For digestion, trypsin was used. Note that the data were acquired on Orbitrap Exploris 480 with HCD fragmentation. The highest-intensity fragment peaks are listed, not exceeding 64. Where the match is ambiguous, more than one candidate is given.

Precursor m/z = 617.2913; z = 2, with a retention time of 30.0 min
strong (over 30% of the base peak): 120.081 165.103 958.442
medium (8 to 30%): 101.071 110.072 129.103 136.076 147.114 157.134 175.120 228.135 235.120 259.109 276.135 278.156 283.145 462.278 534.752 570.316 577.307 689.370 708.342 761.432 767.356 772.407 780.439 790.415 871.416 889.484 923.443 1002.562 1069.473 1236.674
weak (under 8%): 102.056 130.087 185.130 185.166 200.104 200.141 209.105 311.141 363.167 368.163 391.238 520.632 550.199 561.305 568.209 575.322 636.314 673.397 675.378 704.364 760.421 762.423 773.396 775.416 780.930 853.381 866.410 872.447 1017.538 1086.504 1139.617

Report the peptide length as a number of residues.
10 residues long.

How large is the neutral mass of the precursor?
1232.568 Da = 2 × (m/z − 1.00728).

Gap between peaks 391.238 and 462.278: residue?
Here the gap is 71.040, a match for alanine (A) with its residue mass of 71.037.

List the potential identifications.
1. FQSYMDALMK, probability 0.99

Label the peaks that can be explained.
immonium Q	101.071
immonium F	120.081
y1-H2O	129.103
y1-NH3	130.087
immonium Y	136.076
y1	147.114
internal-AL-CO	157.134
internal-AL	185.130
b2-NH3	259.109
b2	276.135
y2	278.156
b3	363.167
y3	391.238
y4	462.278
y9-H2O++	534.752
y5	577.307
y6	708.342
y7-H2O	853.381
y7	871.416
y8	958.442
y9-NH3	1069.473
y9	1086.504
Looks chimeric with: KGDFLGATVQVIPHITNEIKER [z=4] - y1 175.120, b5 561.305, b7 689.370, b8 790.415, b9 889.484, y8 1002.562, b10 1017.538, y9 1139.617, y10 1236.674